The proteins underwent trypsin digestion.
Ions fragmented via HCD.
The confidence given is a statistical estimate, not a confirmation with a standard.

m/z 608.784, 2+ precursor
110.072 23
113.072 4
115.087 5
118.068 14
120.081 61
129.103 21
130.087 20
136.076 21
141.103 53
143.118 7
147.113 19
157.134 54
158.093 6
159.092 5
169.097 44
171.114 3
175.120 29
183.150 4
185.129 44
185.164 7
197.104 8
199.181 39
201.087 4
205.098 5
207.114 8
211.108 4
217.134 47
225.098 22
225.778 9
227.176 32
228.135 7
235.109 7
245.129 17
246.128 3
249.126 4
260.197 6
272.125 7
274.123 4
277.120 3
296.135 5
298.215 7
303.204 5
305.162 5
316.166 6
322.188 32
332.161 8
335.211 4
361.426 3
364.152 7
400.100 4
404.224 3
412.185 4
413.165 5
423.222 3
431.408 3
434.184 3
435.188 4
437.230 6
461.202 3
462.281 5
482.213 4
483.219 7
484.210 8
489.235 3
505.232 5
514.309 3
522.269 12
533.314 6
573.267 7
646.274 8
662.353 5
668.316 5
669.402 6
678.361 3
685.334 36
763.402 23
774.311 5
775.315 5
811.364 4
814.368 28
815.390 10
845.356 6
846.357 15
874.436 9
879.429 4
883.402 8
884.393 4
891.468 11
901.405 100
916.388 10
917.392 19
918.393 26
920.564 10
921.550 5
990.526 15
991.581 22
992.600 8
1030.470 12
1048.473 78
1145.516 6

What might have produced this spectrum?
* APFSEYAEFR (confidence 0.99)

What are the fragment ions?
901.41 [y7], 1048.47 [y8], 120.08 [immonium F], 141.10 [a2], 217.13 [int. PF-CO], 169.10 [b2], 685.33 [y5], 322.19 [y2], 175.12 [y1], 814.37 [y6], 136.08 [immonium Y], 245.13 [int. PF], 522.27 [y4], 1030.47 [y8-H2O], 207.11 [int. FS-CO], 332.16 [int. PFS], 883.40 [y7-H2O], 235.11 [int. FS], 364.15 [int. FSE], 573.27 [y9++], 1145.52 [y9], 158.09 [y1-NH3], 316.17 [b3], 305.16 [y2-NH3], 201.09 [int. AE], 249.13 [int. EF-CO], 461.20 [int. PFSE], 277.12 [int. EF]

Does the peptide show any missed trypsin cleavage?
None present.

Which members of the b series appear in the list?
b2 and b3.